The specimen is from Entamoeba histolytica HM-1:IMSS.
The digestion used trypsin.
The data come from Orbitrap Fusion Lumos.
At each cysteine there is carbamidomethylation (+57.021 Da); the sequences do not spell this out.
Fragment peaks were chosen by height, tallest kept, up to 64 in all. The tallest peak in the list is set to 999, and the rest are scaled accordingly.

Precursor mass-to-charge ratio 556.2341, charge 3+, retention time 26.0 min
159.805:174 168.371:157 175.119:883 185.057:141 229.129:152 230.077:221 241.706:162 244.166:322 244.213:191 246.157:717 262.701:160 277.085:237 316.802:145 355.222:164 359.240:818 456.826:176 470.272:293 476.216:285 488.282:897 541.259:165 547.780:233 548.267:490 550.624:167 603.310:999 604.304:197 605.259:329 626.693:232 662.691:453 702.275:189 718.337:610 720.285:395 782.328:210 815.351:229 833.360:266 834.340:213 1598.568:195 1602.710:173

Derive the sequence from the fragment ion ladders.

A neutral mass of 1665.680 Da follows from the precursor at m/z 556.2341 with charge 3+.

y ions: C-terminus first, starting mass water plus a proton (19.018):
y1 175.119: +156.101 = R
y2 246.157: +71.038 = A
y3 359.240: +113.083 = L/I
y4 488.282: +129.042 = E
y5 603.310: +115.028 = D
y6 718.337: +115.027 = D
y7 833.360: +115.023 = D
From the last y ion to the whole peptide (MH+): 833.33 = unidentified residues

Start at 1.007 (a proton) and follow the b series from the N-terminus:
b ion 476.216: +475.209 = unidentified residues
b ion 605.259: +129.043 = E
b ion 720.285: +115.026 = D
b ion 834.340: +114.055 = N

The steps fix [475.209 Da]EDNDDDELAR, where a mass stands for residues that they leave open. Any L could be I.

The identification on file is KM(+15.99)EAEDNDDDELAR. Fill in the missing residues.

The gap of 475.209 is KM(+15.99)EA, calculated 475.210.
Total: 1665.679 Da calculated, 1665.680 Da from the precursor.

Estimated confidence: 99%
Annotated peaks:
175.119 y1
246.157 y2
359.240 y3
488.282 y4
603.310 y5
718.337 y6
833.360 y7
476.216 b4
605.259 b5
720.285 b6
834.340 b7
229.129 y2-NH3
470.272 y4-H2O
815.351 y7-H2O
541.259 b5-CH4SO
702.275 b6-H2O
230.077 DN internal
277.085 M(+15.99)E internal